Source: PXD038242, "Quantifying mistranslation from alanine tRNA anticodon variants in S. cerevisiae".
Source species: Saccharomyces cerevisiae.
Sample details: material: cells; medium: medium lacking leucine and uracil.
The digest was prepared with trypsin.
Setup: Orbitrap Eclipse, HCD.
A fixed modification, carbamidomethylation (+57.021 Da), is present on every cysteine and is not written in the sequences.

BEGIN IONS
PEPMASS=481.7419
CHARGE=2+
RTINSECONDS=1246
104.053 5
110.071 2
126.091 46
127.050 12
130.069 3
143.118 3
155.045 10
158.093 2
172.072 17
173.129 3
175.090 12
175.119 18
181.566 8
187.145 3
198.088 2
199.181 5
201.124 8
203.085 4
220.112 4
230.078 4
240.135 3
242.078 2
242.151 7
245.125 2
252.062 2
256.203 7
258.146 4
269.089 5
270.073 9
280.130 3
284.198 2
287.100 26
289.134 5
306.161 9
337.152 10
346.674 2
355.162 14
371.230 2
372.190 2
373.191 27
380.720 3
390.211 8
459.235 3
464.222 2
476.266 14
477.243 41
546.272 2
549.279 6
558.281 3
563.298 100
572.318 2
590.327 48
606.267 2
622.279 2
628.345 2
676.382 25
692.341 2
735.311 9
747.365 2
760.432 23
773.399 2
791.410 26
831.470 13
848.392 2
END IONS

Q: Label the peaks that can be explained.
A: y4+ at 563.298; K(ac)-NH3 immonium at 126.091; y6+ at 791.410; b3+ at 287.100; y5+ at 676.382; y1+ at 175.119; b2+ at 172.072; y3+ at 476.266; b2-NH3+ at 155.045; b3-NH3+ at 270.073; y2+ at 306.161; internal IS at 201.124; b3-H2O+ at 269.089; M immonium at 104.053; y2-NH3+ at 289.134; internal SK[Acetyl] at 258.146; internal ND at 230.078; K(ac) immonium at 143.118; y3-NH3+ at 459.235; internal SK[Acetyl]-H2O at 240.135; internal IS-CO at 173.129; y4-NH3+ at 546.272; y1-NH3+ at 158.093; y6-H2O+ at 773.399; internal ISK[Acetyl] at 371.230

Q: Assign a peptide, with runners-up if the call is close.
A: GNDISK[Acetyl]MR (99%)

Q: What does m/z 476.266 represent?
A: The peak at m/z 476.266 is y3+: the last 3 residues (KMR), charge 1+.

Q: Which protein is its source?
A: Protein BCH1 (BCH1, Q05029), residues 524 to 531.

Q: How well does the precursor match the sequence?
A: Compared with the calculated m/z (481.7398), the error amounts to +4.3 ppm.

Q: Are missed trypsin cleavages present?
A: The peptide contains none.